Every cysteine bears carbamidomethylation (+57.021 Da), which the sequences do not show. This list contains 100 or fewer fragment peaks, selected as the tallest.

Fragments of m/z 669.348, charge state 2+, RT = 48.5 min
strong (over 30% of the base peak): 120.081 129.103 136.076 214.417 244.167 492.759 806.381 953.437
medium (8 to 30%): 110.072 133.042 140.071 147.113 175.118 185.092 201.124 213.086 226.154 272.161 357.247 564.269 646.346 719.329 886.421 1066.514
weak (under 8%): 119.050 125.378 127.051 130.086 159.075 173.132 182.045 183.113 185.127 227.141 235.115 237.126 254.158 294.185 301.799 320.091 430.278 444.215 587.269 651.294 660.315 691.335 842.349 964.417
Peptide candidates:
* TGILFCTDIAAR	very strong, 99%
Modified residues: only the fixed ones; Calculated monoisotopic mass: 1336.6809 Da; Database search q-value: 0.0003; From protein: ATP-dependent RNA helicase (DDX31, A0AAA9RRF7); Protein positions: 481-492; Organism: Bos taurus; Precursor neutral mass: 1336.681 Da; Residues the ladder does not order: T1-G2, T7-D8, I9-A11
Fragment matches: y1 175.118, y4 430.278, y6 646.346, y7 806.381, y8 953.437, y9 1066.514, b2 159.075, b3 272.161, a3 244.167, imm. F 120.081, imm. C(cam) 133.042

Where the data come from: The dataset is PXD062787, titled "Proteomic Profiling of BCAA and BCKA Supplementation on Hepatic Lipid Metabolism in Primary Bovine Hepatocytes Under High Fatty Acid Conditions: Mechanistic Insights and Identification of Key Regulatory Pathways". The sample originates from Bos taurus. The proteins had been digested by trypsin. The instrument was Q Exactive.